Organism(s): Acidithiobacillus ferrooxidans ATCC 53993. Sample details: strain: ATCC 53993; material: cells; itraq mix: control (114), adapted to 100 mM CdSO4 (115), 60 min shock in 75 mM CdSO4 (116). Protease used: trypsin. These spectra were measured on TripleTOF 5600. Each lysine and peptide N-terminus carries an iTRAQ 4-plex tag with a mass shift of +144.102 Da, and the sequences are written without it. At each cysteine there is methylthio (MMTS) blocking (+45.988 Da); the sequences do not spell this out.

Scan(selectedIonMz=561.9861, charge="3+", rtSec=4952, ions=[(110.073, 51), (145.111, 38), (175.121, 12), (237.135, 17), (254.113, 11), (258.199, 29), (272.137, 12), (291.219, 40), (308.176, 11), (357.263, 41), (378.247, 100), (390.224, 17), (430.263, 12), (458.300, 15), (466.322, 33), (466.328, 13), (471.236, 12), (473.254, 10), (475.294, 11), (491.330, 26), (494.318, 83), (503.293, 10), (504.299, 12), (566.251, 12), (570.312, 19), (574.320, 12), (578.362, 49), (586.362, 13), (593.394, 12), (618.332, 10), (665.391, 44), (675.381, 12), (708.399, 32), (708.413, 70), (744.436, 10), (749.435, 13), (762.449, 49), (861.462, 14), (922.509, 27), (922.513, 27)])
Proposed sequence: IVHVDVDPSSISK - 99%
Modifications: only the fixed ones | Chemical formula: C69[13C]6H126N18[15N]2O23 | Monoisotopic mass: 1682.9447 Da | Mass error: -4.9 ppm | Matched intensity: 61% | Source protein: Acetolactate synthase (A4H96_00545, A0A179BQ18) | Position in protein: 314-326 | Protein's organism: Acidithiobacillus ferrooxidans | Neutral mass: 1682.936 Da | Residues whose order the peaks leave open: I1-V2, V6-D7
Fragment annotation: 110.073 [imm(H)], 237.135 [int. VH], 291.219 [y1], 357.263 [b2], 378.247 [y2], 466.328 [a3], 491.330 [y3], 494.318 [b3], 578.362 [y4], 593.394 [b4], 665.391 [y5], 708.413 [b5], 744.436 [y6-H2O], 762.449 [y6], 922.513 [b7]